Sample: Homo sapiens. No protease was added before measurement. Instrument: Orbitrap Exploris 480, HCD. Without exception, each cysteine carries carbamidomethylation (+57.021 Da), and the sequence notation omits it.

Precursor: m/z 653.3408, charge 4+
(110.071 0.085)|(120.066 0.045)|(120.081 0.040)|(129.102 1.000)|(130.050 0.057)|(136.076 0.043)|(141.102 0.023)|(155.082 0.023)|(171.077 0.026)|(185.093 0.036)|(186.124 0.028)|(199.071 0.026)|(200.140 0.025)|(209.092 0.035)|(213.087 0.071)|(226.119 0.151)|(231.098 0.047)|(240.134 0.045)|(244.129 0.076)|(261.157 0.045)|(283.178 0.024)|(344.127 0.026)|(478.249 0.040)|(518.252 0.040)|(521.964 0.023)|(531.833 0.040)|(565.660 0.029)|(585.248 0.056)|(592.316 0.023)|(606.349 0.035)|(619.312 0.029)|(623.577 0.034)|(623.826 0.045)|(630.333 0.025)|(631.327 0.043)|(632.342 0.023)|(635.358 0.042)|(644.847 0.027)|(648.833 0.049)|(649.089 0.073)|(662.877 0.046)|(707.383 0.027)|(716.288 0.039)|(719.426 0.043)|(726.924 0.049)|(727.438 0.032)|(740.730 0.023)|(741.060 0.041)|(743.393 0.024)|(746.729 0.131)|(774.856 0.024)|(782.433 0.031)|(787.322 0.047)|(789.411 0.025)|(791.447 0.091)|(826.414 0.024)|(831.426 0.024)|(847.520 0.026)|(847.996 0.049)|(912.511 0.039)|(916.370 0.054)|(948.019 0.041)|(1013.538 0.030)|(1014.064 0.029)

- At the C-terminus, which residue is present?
  T (threonine).

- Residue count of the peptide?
  22 residues long.

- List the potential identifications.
  [+42.0106]-SDKPDMAEIEKFDKSKLKKTET (99%)

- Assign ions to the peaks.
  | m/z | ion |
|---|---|
| 120.066 | y1 +T |
| 478.249 | y4 +KTE |
| 606.349 | y5 +K |
| 719.426 | y6 +L |
| 847.520 | y7 +K |
| 283.178 | y7^3 |
| 531.833 | y9^2 +KS |
| 662.877 | y11^2 +FD |
| 726.924 | y12^2 +K |
| 791.447 | y13^2 +E |
| 847.996 | y14^2 +I |
| 565.660 | y14^3 |
| 912.511 | y15^2 +E |
| 948.019 | y16^2 +A |
| 632.342 | y16^3 |
| 1013.538 | y17^2 +M |
| 746.729 | y19^3 +PD |
| 789.411 | y20^3 +K |
| 592.316 | y20^4 |
| 130.050 | b1 +[+42.0106]-S |
| 585.248 | b5 |
| 716.288 | b6 +M |
| 787.322 | b7 +A |
| 916.370 | b8 +E |
| 774.856 | b13^2 |
| 231.098 | y2-H2O |
| 782.433 | y13-H2O^2 |
| 648.833 | precursor-H2O^4 |
| 649.089 | precursor-NH3^4 |
| 344.127 | internal-PDM |
| 120.081 | F immonium |